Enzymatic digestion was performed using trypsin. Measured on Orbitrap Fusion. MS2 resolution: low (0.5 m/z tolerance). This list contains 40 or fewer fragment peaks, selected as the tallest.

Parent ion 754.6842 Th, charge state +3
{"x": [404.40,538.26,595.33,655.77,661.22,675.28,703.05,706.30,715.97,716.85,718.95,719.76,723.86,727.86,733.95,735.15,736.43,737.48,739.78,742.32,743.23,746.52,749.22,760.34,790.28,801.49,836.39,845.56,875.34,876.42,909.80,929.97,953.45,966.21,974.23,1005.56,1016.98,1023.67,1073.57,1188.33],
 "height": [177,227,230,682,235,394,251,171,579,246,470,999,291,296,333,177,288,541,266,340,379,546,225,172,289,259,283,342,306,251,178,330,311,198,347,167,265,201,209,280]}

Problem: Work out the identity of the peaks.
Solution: y4 (404.40); y7 (661.22); y8 (760.34); y9 (875.34); y11^2 (538.26); y15^2 (723.86); y17^2 (845.56); y20^2 (974.23); y21^2 (1023.67); b11 (1073.57); b12 (1188.33); b16^2 (801.49); b19^2 (929.97); b22^3 (706.30)

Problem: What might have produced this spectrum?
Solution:
1) DTVDAAKDAADDAKDVAADAADK: 99%

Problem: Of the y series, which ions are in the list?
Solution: y4, y7, y8, y9, y11, y15, y17, y20 and y21.